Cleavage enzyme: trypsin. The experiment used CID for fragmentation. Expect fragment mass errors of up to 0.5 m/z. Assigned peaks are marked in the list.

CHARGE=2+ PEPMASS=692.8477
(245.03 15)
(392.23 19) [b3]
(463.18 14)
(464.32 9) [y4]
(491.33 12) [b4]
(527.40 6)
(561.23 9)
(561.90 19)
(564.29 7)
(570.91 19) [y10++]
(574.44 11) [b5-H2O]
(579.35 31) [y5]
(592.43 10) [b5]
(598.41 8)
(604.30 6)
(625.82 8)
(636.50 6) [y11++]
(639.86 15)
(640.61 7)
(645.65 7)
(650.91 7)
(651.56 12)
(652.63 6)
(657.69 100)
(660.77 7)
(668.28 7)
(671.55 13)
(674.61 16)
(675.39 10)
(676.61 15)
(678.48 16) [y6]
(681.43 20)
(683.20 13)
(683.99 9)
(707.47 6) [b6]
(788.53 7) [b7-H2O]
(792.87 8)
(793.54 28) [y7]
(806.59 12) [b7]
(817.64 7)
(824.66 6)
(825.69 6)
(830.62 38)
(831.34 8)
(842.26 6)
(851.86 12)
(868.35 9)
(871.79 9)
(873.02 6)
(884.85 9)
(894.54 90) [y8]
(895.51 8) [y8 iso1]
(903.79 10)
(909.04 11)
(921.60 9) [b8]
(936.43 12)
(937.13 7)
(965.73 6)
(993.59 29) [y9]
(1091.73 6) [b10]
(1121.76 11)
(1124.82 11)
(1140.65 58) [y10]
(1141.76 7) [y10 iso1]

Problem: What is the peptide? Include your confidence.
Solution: LMFVTDVDGIM[Oxidation]K
P(correct): 99%

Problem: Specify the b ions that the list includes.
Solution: b3, b4, b5, b6, b7, b8 and b10.

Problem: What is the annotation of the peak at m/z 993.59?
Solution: At m/z 993.59: y9, corresponding to the last 9 residues (VTDVDGIMK), charge 1+.

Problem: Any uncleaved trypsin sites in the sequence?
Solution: Missed cleavages: none.

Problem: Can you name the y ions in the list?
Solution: y4, y5, y6, y7, y8, y9, y10 and y11.